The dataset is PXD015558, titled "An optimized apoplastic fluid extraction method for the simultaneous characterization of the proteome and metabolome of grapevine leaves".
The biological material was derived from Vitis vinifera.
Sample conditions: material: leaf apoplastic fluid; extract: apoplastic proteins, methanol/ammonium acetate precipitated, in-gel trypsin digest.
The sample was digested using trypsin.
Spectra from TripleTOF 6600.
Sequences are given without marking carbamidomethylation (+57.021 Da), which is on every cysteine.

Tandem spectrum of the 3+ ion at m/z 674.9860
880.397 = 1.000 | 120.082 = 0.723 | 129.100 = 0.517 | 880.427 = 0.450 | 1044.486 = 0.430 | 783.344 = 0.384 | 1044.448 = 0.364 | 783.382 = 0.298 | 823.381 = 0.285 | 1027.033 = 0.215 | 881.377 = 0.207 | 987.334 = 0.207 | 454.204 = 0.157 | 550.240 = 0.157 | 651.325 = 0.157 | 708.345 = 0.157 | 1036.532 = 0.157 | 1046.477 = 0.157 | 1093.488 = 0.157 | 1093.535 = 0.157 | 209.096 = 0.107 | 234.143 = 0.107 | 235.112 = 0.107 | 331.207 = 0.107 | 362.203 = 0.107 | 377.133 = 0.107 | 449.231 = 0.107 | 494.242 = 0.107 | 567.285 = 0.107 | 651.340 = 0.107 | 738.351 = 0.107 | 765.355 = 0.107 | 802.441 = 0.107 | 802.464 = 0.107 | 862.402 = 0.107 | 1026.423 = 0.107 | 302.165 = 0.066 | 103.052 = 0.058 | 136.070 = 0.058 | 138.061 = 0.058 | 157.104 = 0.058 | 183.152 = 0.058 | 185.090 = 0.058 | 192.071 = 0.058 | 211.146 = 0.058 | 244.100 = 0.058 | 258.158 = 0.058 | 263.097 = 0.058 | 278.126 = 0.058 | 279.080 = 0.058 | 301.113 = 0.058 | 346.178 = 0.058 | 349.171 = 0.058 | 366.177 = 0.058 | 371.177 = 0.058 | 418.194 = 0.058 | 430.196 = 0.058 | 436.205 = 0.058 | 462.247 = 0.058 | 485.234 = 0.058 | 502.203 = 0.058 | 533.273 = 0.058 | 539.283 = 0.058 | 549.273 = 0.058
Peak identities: Imm-F at 120.082, y1-H2O at 129.100, b2 at 209.096, b3-H2O at 278.126, internal-SLT at 302.165, y7-NH3++ at 346.178, b4-H2O at 349.171, y3 at 362.203, b5-H2O at 436.205, y4 at 449.231, b5 at 454.204, b10-H2O++ at 485.234, b10++ at 494.242, y5-NH3 at 533.273, b6-H2O at 549.273, b6 at 567.285, y6 at 651.325, y7 at 708.345, b8-H2O at 765.355, b8 at 783.382, y8 at 823.381, y9-H2O at 862.402, y9 at 880.397, b11-H2O at 1026.423, b11 at 1044.486, y12 at 1093.535
Proposed peptide: AHSASLTDFGGVGDGTTSNTK (confident, 99%)
Modifications: none; Chemical formula: C83H131N25O34; Mass error: +3.5 ppm; Intensity explained: 54%; Bonds covered: 13 of 20; Source protein: Polygalacturonase (VitviT2T_001699, A0ABY9BGC7); Taxon: Vitis vinifera